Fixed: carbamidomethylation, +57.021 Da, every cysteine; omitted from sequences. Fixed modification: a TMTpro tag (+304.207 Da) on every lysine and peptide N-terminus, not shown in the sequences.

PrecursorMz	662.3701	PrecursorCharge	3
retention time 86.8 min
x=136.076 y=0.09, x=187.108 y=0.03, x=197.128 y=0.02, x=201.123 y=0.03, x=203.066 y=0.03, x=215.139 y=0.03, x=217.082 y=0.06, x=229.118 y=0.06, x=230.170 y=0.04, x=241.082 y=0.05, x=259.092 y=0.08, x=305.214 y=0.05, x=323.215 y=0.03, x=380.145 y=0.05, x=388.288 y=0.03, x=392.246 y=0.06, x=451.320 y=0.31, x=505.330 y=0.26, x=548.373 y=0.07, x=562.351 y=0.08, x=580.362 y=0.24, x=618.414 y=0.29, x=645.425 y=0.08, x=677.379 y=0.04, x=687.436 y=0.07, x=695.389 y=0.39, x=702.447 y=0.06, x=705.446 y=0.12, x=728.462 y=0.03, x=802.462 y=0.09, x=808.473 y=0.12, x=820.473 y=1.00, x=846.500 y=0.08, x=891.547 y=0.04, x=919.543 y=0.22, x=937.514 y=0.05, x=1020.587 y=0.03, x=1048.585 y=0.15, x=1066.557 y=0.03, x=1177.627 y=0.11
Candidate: SLLSDVEELDEK (99%)
PTMs: only the fixed ones | Calculated monoisotopic mass: 1984.0861 Da | Precursor mass error: +1.2 ppm | Matched intensity: 85% | Bonds covered: 11 of 11 | Observed mass: 1984.088 Da | Order not fixed by the main ion series: none
Marked peaks: 451.320 [y1+], 580.362 [y2+], 695.389 [y3+], 808.473 [y4+], 937.514 [y5+], 1066.557 [y6+], 392.246 [b1+], 505.330 [b2+], 618.414 [b3+], 705.446 [b4+], 820.473 [b5+], 919.543 [b6+], 1048.585 [b7+], 1177.627 [b8+], 562.351 [y2-H2O+], 677.379 [y3-H2O+], 687.436 [b4-H2O+], 802.462 [b5-H2O+], 891.547 [a6+], 1020.587 [a7+], 201.123 [LS internal], 203.066 [SD internal], 229.118 [VE internal], 241.082 [EE-H2O internal], 259.092 [EE internal], 305.214 [intact tag]

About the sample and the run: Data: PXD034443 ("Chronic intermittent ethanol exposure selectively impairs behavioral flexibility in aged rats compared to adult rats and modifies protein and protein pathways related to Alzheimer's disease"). Sample organism: Rattus norvegicus. The sample: material: hippocampus; time: young adult (8 weeks old at start); tmt mix: ethanol gavage and water gavage rats; fraction: 17. Digestion was done with trypsin. Data acquired on Q Exactive HF.